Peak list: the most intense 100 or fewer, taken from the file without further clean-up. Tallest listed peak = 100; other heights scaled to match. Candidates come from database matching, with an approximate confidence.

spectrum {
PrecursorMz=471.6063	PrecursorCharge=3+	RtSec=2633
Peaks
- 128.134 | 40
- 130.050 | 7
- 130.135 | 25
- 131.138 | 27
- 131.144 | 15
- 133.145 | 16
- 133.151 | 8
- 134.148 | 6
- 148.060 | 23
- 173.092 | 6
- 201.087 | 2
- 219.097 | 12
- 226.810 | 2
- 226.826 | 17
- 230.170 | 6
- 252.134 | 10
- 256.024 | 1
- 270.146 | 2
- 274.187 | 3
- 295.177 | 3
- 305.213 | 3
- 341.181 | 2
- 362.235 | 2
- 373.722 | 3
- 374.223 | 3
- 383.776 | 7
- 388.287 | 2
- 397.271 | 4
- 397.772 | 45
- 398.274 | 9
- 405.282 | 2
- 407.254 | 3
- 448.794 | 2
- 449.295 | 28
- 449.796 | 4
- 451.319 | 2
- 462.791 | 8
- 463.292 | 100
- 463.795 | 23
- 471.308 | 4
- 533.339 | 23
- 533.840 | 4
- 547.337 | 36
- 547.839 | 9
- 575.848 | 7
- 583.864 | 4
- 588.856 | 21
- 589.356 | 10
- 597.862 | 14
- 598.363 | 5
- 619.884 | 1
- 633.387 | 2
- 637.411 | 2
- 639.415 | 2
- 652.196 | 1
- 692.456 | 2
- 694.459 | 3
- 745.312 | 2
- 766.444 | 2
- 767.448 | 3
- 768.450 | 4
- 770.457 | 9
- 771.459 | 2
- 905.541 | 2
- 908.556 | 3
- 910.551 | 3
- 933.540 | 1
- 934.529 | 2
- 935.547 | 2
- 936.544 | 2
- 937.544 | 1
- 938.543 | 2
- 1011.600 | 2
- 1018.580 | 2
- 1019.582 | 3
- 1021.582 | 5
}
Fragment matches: 148.060 [y1], 219.097 [y2], 362.235 [b1], 397.772 [b2 2+], 463.292 [b3 2+], 547.337 [b5 2+], 597.862 [b6 2+], 130.050 [y1-H2O], 201.087 [y2-H2O], 908.556 [b3-NH3], 588.856 [b6-H2O 2+], 173.092 [int. AT], 252.134 [int. PAT-H2O], 270.146 [int. PAT], 341.181 [int. PATA], 305.213 [tag ion], 128.134 [reporter], 130.135 [reporter], 131.138 [reporter], 131.144 [reporter], 133.145 [reporter], 133.151 [reporter], 134.148 [reporter], 398.274 [b2 2+ 13C], 463.795 [b3 2+ 13C], 547.839 [b5 2+ 13C], 589.356 [b6-H2O 2+ 13C], 598.363 [b6 2+ 13C]
Best match: [TMTpro]-GK[TMTpro]MPATAE, probability 0.99
PTMs: a TMTpro tag on the N-terminus and a TMTpro tag on K2
Chemical formula: C49[13C]14H107N11[15N]4O18S
Residues whose order the peaks leave open: P4-A5

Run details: Digestion was done with trypsin. Run on Orbitrap Fusion Lumos.